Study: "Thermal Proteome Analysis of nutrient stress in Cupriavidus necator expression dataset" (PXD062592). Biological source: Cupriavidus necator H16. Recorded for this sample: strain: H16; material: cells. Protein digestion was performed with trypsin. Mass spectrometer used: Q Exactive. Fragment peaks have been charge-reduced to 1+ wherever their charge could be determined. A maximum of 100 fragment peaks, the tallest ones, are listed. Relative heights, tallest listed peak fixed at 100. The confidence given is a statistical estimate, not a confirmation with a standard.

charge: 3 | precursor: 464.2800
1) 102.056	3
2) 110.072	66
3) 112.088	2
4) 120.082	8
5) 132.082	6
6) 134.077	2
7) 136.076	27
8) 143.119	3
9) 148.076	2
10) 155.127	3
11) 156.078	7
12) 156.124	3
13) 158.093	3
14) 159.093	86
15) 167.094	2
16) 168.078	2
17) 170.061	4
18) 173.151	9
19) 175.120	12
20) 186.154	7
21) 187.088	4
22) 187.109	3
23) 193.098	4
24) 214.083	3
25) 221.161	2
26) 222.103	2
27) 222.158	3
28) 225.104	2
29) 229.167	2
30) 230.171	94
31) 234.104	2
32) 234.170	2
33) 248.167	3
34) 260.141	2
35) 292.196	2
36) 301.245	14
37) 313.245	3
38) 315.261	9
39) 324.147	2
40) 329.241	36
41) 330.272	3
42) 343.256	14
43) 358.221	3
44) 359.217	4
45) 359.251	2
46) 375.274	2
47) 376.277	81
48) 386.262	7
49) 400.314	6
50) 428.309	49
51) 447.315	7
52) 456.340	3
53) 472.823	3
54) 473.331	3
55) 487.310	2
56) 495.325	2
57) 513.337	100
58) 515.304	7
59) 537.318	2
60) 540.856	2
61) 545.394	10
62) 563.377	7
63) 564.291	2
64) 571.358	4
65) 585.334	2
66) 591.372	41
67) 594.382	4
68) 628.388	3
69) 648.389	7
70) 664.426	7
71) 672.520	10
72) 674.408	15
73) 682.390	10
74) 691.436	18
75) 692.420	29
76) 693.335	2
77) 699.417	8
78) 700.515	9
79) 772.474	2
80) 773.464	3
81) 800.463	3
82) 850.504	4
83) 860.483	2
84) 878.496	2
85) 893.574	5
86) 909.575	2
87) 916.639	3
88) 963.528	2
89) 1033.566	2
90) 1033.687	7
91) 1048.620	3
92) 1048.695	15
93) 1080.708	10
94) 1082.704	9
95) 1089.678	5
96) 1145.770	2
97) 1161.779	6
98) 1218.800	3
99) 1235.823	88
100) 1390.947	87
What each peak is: y1 +K(tmt) = 376.277; y2 +H = 513.337; y3 +W = 699.417; y4 +T = 800.463; y5 +Y = 963.528; b1 +(tmt)-V = 329.241; b2 +V = 428.309; b3 +Y = 591.372; b4 +T = 692.420; b5 +W = 878.496; y1-NH3 = 359.251; y2-H2O = 495.325; y3-NH3 = 682.390; b4-H2O = 674.408; b5-H2O = 860.483; a1 = 301.245; a2 = 400.314; a3 = 563.377; a4 = 664.426; a5 = 850.504; int(WH) = 324.147; Imm-H = 110.072; Imm-Y = 136.076; Imm-W = 159.093; cleaved tag = 230.171
Rank 1: (tmt)-VVYTWHK(tmt), 0.99
Matched intensity: 58% | Cleavages seen: 6 of 6 | Stretches of unproven order: none